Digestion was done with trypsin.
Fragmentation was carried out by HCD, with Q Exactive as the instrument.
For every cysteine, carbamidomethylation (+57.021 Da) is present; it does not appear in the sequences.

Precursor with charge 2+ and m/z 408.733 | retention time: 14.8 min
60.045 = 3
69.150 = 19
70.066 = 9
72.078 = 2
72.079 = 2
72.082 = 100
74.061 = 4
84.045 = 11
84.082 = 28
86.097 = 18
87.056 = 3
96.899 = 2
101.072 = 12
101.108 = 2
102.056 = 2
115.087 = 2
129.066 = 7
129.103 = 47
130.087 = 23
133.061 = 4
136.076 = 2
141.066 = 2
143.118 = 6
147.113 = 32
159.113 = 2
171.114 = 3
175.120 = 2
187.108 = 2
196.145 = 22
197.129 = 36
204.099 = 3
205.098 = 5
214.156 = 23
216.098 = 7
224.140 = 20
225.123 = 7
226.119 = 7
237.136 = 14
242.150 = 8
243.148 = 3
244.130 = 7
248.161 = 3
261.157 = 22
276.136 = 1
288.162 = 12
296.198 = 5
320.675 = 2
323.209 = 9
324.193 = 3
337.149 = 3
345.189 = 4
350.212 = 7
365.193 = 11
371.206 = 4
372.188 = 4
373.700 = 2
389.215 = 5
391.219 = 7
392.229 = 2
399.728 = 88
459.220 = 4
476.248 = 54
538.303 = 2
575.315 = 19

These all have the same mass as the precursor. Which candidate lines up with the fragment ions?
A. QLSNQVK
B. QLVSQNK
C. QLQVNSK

QLVSQNK, choice B.

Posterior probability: 98%
Fragment matches: 147.113 -> y(1), 261.157 -> y(2), 389.215 -> y(3), 476.248 -> y(4), 575.315 -> y(5), 288.162 -> y(5) 2+, 242.150 -> b(2), 129.103 -> y(1)-H2O, 130.087 -> y(1)-NH3, 243.148 -> y(2)-H2O, 244.130 -> y(2)-NH3, 371.206 -> y(3)-H2O, 372.188 -> y(3)-NH3, 459.220 -> y(4)-NH3, 224.140 -> b(2)-H2O, 225.123 -> b(2)-NH3, 323.209 -> b(3)-H2O, 324.193 -> b(3)-NH3, 538.303 -> b(5)-H2O, 101.072 -> a(1), 214.156 -> a(2), 399.728 -> prec-H2O 2+, 159.113 -> internal VS-CO, 187.108 -> internal VS, 216.098 -> internal SQ, 60.045 -> immonium S, 72.082 -> immonium V, 84.045 -> immonium Q-NH3, 84.082 -> immonium K-NH3, 86.097 -> immonium L/I, 87.056 -> immonium N, 101.108 -> immonium K